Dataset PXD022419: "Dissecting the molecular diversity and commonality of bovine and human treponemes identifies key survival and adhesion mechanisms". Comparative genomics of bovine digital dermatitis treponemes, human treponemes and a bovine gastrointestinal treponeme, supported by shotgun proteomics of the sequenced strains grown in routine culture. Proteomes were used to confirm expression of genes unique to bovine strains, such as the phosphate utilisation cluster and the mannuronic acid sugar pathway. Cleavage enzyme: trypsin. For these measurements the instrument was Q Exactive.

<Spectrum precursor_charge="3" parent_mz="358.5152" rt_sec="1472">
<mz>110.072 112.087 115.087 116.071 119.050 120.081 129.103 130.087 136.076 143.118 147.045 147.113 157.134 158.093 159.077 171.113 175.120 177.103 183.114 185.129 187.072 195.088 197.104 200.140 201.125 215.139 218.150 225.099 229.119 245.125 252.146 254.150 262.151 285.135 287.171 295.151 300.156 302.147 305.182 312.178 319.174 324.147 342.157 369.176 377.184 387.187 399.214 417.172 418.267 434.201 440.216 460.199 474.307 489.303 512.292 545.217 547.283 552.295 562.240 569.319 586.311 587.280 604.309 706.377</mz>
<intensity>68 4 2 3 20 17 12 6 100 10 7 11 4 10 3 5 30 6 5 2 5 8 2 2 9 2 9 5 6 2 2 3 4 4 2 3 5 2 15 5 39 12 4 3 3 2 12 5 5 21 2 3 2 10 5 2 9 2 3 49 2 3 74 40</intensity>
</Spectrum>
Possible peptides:
#1 YGFHGISHR [very strong, 99%]
Modified residues: none | Elemental formula: C49H68N16O12 | Calculated mass: 1072.5203 Da | Precursor error: +3.3 ppm | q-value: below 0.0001 | Observed mass: 1072.524 Da
Ions assigned: immonium H at 110.07 | immonium R-NH3 at 112.09 | immonium F at 120.08 | immonium Y at 136.08 | y1-NH3 at 158.09 | y1 at 175.12 | IS-H2O internal at 183.11 | HG internal at 195.09 | SH-CO internal at 197.10 | IS internal at 201.13 | SH internal at 225.10 | FH internal at 285.14 | y2-NH3 at 295.15 | y2 at 312.18 | GFH internal at 342.16 | y3 at 399.21 | y4 at 512.29 | y5-NH3 at 552.30 | b5 at 562.24 | y5 at 569.32 | y6 at 706.38
Another precursor seems to contribute: IGIDGSR, charge 2, m/z 359.20; its peaks: b2 at 171.11 | y2 at 262.15 | y3 at 319.17 | y4 at 434.20 | y5 at 547.28 | y6 at 604.31